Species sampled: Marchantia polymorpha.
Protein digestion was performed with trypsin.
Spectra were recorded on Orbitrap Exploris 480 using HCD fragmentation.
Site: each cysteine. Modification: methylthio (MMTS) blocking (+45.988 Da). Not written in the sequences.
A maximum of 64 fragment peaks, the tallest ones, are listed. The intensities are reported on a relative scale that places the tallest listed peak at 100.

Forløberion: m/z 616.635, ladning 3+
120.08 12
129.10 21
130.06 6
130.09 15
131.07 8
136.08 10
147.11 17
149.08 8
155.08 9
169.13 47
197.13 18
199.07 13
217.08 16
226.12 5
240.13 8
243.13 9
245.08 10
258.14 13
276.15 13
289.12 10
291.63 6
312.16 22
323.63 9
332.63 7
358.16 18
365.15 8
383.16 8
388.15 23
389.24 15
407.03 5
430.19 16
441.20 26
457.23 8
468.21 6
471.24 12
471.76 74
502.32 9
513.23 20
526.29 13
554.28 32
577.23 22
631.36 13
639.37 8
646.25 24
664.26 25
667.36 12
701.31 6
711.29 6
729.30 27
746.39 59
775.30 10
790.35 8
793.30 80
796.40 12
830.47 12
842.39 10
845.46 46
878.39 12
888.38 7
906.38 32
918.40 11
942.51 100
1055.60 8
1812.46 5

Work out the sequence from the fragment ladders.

Since the precursor at m/z 616.635 has charge 3+, its neutral mass is 1846.883 Da.

Reading the y ions from the C-terminus, with water plus a proton (19.018) as the start:
y1 147.11: +128.09 = K
y2 276.15: +129.04 = E
y3 389.24: +113.09 = L/I
y4 502.32: +113.08 = L/I
y5 631.36: +129.04 = E
y6 746.39: +115.03 = D
y7 845.46: +99.07 = V
y8 942.51: +97.05 = P
y9 1055.60: +113.09 = L/I
Remaining mass between the last y ion and MH+: 792.29 = residues not identified by this step

b ladder from the N-terminus, baseline proton = 1.007:
b 430.19: +429.18 = residues not identified by this step
b 577.23: +147.04 = M(+15.99)
b 664.26: +87.03 = S
b 793.30: +129.04 = E
b 906.38: +113.08 = L/I

Putting the steps together: <gap 429.18>M(+15.99)SELPVDELLEK. This is not a full sequence. Mass does not tell L from I, so L stands for either.

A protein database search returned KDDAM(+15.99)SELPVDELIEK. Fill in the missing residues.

Gap 429.18 -> KDDA (429.186)
Calculated mass 1846.887 Da; observed 1846.883 Da.

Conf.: 0.99
Ions assigned: {"y8": 942.51, "b7": 793.30, "y8^2+": 471.76, "y6": 746.39, "PV-28 internal": 169.13, "y7": 845.46, "b8": 906.38, "PVDEL internal": 554.28, "b7-64": 729.30, "PVDE internal": 441.20, "b6": 664.26, "b6-18": 646.25, "b7-18^2+": 388.15, "PVD internal": 312.16, "b5": 577.23, "y1-18": 129.10, "b5-64": 513.23, "DEL internal": 358.16, "PV internal": 197.13, "y1": 147.11, "SE internal": 217.08, "b4": 430.19, "y3": 389.24, "y1-17": 130.09, "y2-18": 258.14, "y5": 631.36, "SE-18 internal": 199.07, "y2": 276.15, "PVDELI internal": 667.36, "a8": 878.39, "DELI internal": 471.24, "DE internal": 245.08, "b5^2+": 289.12, "b15-18^2+": 842.39, "b7-18": 775.30, "y4": 502.32, "b6-18^2+": 323.63, "EL internal": 243.13, "y9": 1055.60, "VDEL internal": 457.23, "b8-18": 888.38, "b6^2+": 332.63, "b2-18": 226.12}